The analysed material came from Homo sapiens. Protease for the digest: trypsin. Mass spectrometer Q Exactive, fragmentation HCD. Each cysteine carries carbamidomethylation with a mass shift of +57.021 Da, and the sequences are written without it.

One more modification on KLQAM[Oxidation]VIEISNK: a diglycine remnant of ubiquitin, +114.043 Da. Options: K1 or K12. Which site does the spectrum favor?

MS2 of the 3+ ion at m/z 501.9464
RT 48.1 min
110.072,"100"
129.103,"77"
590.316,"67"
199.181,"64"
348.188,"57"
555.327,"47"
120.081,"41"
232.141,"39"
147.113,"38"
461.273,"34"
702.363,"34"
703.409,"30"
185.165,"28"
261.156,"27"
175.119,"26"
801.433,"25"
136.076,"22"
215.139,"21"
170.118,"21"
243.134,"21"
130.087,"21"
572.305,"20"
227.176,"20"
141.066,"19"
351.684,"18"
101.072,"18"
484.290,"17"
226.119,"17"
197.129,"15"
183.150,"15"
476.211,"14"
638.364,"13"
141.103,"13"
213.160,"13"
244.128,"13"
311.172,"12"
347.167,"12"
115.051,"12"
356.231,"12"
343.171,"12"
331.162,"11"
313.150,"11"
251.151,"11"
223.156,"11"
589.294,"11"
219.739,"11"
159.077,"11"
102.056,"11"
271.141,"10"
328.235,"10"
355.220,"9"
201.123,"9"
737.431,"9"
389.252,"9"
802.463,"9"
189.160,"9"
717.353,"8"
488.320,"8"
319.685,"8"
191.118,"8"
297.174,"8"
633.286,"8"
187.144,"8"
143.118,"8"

The ions y3 at 348.188, b4 at 555.327 and y5 at 590.316 fit K1 and not K12. The modification is assigned to K1: K[GG]LQAM[Oxidation]VIEISNK.

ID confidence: 99%
Explained peaks: imm. Q at 101.072 | imm. E at 102.056 | y1-H2O at 129.103 | y1-NH3 at 130.087 | y1 at 147.113 | y2-NH3 at 244.128 | y2 at 261.156 | a2 at 328.235 | y3-NH3 at 331.162 | b5-NH3^2+ at 343.171 | y3 at 348.188 | b5^2+ at 351.684 | b2 at 356.231 | y4 at 461.273 | b3 at 484.290 | b4 at 555.327 | y5-H2O at 572.305 | y5 at 590.316 | b5-CH4SO at 638.364 | b5 at 702.363 | b6-CH4SO at 737.431 | b6 at 801.433 | y7 at 802.463